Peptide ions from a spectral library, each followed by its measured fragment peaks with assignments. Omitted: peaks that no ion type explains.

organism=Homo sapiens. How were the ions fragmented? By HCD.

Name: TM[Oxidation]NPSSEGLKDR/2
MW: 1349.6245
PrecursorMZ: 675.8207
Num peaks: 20
157.108 2 y1-18
175.119 33 y1
185.092 19 b2-64
231.080 2 b2-18
249.091 55 b2
290.147 12 y2
299.135 21 b3-64
363.135 17 b3
418.241 10 y3
494.757 12 y9^2+
543.270 3 y10-17^2+
588.348 31 y5
643.822 10 parent-64^2+
717.386 9 y6
804.420 20 y7
891.452 17 y8
988.508 100 y9
1085.533 11 y10-17
1102.552 57 y10
1176.519 3 b11
Reliability: firm

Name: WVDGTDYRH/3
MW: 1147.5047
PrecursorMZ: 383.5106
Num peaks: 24
110.072 65 immonium H
136.076 53 immonium Y
156.077 93 y1
159.092 100 immonium W
173.056 10 internal DG
187.108 11 internal VD-28
215.103 11 internal VD
229.612 15 y3-17^2+
238.125 95 y3^2+
258.162 34 a2
295.638 10 y4^2+
312.178 30 y2
320.173 29 internal YR
337.156 12 y5-18^2+
346.163 16 y5^2+
365.668 24 y6-18^2+
374.675 19 y6^2+
423.182 16 y7-18^2+
432.190 16 y7^2+
435.199 14 internal DYR
475.243 98 y3
590.271 55 y4
748.342 33 y6
863.373 27 y7
Reliability: firm

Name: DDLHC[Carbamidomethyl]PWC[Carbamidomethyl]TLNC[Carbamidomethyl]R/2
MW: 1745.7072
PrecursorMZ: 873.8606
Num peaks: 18
110.071 95 immonium H
158.091 6 y1-17
175.118 26 y1
251.150 19 internal LH
298.097 18 internal HC[Carbamidomethyl]
411.177 12 internal LHC[Carbamidomethyl]
449.191 3 y3
453.208 26 a4
463.193 3 b4-18
481.202 46 b4
613.235 18 a5
641.231 20 b5
663.321 7 y5
702.289 9 y10^2+
823.355 10 y6
1009.420 10 y7
1106.483 100 y8
1266.510 39 y9
Reliability: firm

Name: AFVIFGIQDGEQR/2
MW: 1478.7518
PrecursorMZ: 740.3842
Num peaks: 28
120.081 23 immonium F
175.119 8 y1
185.165 9 internal VI-28
191.118 24 a2
213.160 5 internal VI
219.113 69 b2
233.165 6 internal IF-28
247.145 2 internal FV
261.160 3 internal IF
303.178 11 y2
318.182 62 b3
360.230 3 internal FVI
403.271 5 a4
431.267 7 b4
489.242 37 y4
525.255 3 y9^2+
604.269 12 y5
635.357 3 b6
714.316 3 y6-18
715.300 5 y6-17
732.328 27 y6
845.413 13 y7
885.405 4 y8-17
902.433 86 y8
1032.474 5 y9-17
1049.502 100 y9
1162.587 38 y10
1261.656 9 y11
Reliability: firm

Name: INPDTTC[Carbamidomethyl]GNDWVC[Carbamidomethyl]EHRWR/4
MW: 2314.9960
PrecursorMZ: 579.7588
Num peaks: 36
102.056 7 immonium E
110.072 6 immonium H
133.043 29 immonium C(cam)
159.092 18 immonium W
175.119 15 y1
185.092 23 internal PD-28
200.140 12 a2
211.108 16 b2-17
213.087 40 internal PD
228.135 45 b2
296.125 13 internal PDT-18
314.135 22 internal PDT
327.683 16 y4^2+
361.198 8 y2
472.220 35 y6^2+
521.750 39 y7^2+
606.286 9 y8-17^2+
614.794 100 y8^2+
654.360 10 y4
663.796 9 y9-17^2+
672.307 43 y9^2+
696.967 7 y16^3+
697.301 12 y16^3+ 13C
729.327 25 y10^2+
749.327 25 y11-17^2+
757.839 71 y11^2+
829.341 27 y12-17^2+
837.855 51 y12^2+
879.866 8 y13-17^2+
888.379 36 y13^2+
926.403 15 y6-17
930.393 11 y14-17^2+
938.903 40 y14^2+
987.408 10 y15-18^2+
987.905 14 y15-17^2+
996.415 42 y15^2+
Reliability: firm

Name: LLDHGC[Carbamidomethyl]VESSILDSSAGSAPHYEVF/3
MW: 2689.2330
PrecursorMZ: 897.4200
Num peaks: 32
199.180 25 a2
201.123 44 internal SI
227.176 21 b2
229.118 35 internal LD
235.120 40 internal PH
265.153 22 y2
316.150 11 internal VES
527.223 42 internal PHYE
540.742 31 b10-18^2+
597.281 23 b11-18^2+
626.292 53 y12^2+
694.317 27 y5
696.309 21 b6
720.344 11 b13^2+
791.371 94 y6
795.381 36 b7
862.401 34 y7
924.417 49 b8
949.427 24 y8
1006.466 100 y9
1011.447 25 b9
1077.500 46 y10
1080.479 95 b10-18
1098.483 70 b10
1164.528 21 y11
1193.558 59 b11-18
1211.576 66 b11
1213.542 24 b23^2+
1233.577 11 y12-18
1251.555 29 y12
1366.600 38 y13
1439.665 23 b13
Reliability: firm